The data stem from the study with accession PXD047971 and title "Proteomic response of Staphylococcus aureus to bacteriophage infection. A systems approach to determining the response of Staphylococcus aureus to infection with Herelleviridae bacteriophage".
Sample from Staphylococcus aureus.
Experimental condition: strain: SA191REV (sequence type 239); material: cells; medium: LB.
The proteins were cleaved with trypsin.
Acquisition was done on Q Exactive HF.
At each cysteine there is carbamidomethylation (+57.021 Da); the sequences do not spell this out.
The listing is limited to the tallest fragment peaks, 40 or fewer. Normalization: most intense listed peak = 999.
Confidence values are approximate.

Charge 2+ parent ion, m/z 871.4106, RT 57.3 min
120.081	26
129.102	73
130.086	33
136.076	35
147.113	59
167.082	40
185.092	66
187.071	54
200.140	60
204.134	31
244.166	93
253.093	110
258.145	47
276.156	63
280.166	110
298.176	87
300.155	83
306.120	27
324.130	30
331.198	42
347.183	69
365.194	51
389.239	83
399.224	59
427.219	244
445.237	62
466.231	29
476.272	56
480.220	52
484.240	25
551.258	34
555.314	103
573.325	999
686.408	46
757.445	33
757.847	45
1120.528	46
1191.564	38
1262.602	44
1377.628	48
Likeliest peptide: NIHDAAGEDFNINSPK [99%]
Molecular formula: C74H112N22O27
Calculated mass: 1740.8067 Da
Precursor mass error: -0.0 ppm
Cleavages seen: 9 of 15
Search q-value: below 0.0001
Precursor neutral mass: 1740.807 Da
Identified fragments: 120.081 [Imm-F] | 129.102 [y1-H2O] | 130.086 [y1-NH3] | 147.113 [y1] | 200.140 [a2] | 244.166 [y2] | 324.130 [internal HDA] | 331.198 [y3] | 347.183 [b3-H2O] | 365.194 [b3] | 445.237 [y4] | 480.220 [b4] | 551.258 [b5] | 757.847 [y14^2+] | 1120.528 [y10] | 1191.564 [y11] | 1262.602 [y12] | 1377.628 [y13]